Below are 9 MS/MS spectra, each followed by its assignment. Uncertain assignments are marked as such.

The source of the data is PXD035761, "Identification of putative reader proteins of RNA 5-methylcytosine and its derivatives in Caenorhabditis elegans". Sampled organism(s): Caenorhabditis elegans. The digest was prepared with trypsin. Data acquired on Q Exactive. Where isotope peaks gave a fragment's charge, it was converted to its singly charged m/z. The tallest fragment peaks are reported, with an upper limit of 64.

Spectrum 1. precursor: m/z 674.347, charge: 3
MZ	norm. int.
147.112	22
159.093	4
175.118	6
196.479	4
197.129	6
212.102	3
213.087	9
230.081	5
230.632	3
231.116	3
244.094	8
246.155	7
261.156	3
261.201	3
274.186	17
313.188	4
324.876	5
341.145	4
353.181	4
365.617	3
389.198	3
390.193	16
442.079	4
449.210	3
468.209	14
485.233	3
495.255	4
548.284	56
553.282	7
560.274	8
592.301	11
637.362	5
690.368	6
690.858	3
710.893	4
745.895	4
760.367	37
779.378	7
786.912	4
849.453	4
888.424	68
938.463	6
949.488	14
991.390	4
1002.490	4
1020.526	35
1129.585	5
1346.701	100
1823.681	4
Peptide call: RYEVPN[+0.9840]QIAGIHFSFNK
Posterior probability: 95%
Marked peaks:
y1+	147.112
internal VP	197.129
internal PN[+0.9840]	213.087
internal N[+0.9840]Q	244.094
y2+	261.156
internal QIA	313.188
internal PN[+0.9840]Q	341.145
y6++	390.193
b3+	449.210
y4+	495.255
b4+	548.284
b12++	690.368
b6+	760.367
y6+	779.378
y14++	786.912
b7+	888.424
y8+	949.488
y9+	1020.526
b10+	1129.585

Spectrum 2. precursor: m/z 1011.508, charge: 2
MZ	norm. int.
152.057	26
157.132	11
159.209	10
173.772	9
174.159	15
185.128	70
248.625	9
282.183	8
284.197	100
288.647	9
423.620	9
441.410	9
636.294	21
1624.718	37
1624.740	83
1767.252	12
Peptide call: AIVLPAASSNDAQFVTEC[+57.0215]K selected as M+1
Posterior probability: 60%
Marked peaks:
a2+	157.132
b2+	185.128
internal LPA	282.183
b3+	284.197
y5+	636.294
y15+	1624.718

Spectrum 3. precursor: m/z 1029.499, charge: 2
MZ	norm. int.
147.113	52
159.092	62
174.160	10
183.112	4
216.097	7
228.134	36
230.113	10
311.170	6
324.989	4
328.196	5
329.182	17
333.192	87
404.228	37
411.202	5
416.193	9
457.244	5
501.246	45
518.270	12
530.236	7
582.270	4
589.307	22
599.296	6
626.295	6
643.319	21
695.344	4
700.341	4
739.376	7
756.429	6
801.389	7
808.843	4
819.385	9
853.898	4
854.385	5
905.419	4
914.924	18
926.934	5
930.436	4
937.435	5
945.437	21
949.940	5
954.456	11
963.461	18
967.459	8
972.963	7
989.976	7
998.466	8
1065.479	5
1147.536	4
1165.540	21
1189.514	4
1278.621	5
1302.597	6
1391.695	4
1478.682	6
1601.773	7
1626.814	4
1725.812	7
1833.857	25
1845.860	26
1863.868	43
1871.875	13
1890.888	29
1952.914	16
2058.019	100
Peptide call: INTQWLLTSGTTEANAWK and an aluminium ion in place of three protons (+23.958 Da), position not fixed by the fragments
Posterior probability: 90%
Marked peaks:
y1+	147.113
imm(W)	159.092
internal NT	216.097
b2+	228.134
internal TQ	230.113
b3-H2O+	311.170
b3+	329.182
y2+	333.192
y3+	404.228
internal TQW	416.193
b4+	457.244
y4-NH3+	501.246
y4+	518.270
internal NTQW	530.236
y5+	589.307
b5-NH3+	626.295
b5+	643.319
b6-NH3+	739.376
y14++	801.389
y17++	972.963
y11+	1189.514
y12+	1302.597
y14+	1601.773
b16+	1725.812

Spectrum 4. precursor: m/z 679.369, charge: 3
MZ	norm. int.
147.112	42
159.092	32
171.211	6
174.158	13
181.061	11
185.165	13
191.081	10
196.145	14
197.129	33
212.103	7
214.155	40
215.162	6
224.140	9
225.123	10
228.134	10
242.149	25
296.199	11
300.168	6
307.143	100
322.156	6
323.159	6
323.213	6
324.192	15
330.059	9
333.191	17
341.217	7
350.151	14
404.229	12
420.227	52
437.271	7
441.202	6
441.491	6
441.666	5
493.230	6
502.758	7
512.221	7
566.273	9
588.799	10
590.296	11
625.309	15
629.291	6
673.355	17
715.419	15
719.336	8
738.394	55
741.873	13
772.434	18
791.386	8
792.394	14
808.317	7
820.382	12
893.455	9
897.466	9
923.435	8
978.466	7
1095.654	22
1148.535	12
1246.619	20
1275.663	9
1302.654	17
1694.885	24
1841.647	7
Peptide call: QLVLVGDHC[+57.0215]QLGPVVIC[+57.0215]K selected as M+1
Posterior probability: 99%
Marked peaks:
y1+	147.112
internal PV	197.129
a2+	214.155
b2-H2O+	224.140
b2-NH3+	225.123
b2+	242.149
y2+	307.143
b3-H2O+	323.213
b3-NH3+	324.192
b3+	341.217
y3+	420.227
b4-NH3+	437.271
b9-H2O++	502.758
p-NH3+++	673.355
y6+	715.419
y13++	741.873
y7+	772.434
y14++	791.386
y16++	897.466
b11-NH3+	1246.619
b12-H2O+	1302.654
y15+	1694.885

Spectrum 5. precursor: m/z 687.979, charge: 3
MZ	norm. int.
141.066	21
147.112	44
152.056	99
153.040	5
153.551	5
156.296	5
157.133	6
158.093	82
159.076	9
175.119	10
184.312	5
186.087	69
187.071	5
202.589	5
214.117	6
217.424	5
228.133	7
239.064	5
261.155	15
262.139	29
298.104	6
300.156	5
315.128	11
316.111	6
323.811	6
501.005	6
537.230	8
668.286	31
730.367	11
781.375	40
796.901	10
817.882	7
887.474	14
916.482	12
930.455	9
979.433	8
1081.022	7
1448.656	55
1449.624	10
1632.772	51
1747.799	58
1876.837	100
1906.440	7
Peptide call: NAEDALLDITREDGGDDN[+0.9840]K
Posterior probability: 85%
Marked peaks:
y1+	147.112
a2+	158.093
internal DA-CO	159.076
b2+	186.087
internal DA	187.071
y2+	262.139
b3-NH3+	298.104
internal DAL	300.156
b3+	315.128
internal AED	316.111
y12++	668.286
y14++	781.375
y13+	1448.656
y15+	1632.772
y16+	1747.799
y17+	1876.837

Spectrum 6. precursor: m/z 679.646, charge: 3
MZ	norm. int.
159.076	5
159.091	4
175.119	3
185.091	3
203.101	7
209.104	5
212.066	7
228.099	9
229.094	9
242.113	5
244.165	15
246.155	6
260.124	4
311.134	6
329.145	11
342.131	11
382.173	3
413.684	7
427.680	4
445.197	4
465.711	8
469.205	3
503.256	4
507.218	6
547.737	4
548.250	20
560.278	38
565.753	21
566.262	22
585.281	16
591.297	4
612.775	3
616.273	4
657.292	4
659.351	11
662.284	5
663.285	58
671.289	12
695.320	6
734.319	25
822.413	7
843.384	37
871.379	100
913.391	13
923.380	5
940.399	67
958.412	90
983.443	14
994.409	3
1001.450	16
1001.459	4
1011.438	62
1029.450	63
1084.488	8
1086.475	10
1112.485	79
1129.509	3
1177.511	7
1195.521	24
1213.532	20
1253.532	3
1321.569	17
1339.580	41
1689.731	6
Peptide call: unknown

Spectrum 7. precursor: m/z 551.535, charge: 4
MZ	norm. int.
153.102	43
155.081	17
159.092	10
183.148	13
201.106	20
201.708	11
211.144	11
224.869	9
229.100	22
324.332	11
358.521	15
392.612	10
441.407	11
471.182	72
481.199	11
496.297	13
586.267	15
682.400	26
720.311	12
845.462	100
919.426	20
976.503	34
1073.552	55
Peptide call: DVSHFLYGPLPMYSVHALR selected as M+1
Posterior probability: 90%
Marked peaks:
internal GP	155.081
internal PL-CO	183.148
internal PM-CO	201.106
internal PL	211.144
internal PM	229.100
y9+++	358.521
y4+	496.297
b5+	586.267
y6+	682.400
y7+	845.462
b8+	919.426
y8+	976.503
y9+	1073.552

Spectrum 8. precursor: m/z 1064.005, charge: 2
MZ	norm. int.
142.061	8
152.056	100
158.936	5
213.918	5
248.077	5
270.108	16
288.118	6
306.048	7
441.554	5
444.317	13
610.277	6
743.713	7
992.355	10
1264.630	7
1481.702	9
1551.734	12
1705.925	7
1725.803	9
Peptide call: AESISSASESSEDSESVAILK selected as M+1
Posterior probability: 90%
Marked peaks:
b3-H2O+	270.108
b3+	288.118
y4+	444.317
y12+	1264.630
y15+	1551.734
y17+	1725.803

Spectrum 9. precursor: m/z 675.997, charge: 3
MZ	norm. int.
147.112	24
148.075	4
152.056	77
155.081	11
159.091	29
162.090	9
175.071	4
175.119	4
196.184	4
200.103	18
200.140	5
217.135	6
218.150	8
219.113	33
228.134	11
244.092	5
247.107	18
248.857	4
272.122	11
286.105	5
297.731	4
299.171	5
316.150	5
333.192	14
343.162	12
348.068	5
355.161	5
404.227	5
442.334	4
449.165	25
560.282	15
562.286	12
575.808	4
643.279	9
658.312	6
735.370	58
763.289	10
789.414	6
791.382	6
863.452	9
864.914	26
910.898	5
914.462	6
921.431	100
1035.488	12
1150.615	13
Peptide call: [+26.0157]-YGSDAENISTVKPEQYAK
Posterior probability: 40%
Marked peaks:
y1+	147.112
a1+	162.090
y2-H2O+	200.140
y2+	218.150
a2+	219.113
b2+	247.107
internal PEQ	355.161
b4+	449.165
y10++	575.808
y6+	735.370
b7+	763.289
y14++	789.414
y7+	863.452
y10+	1150.615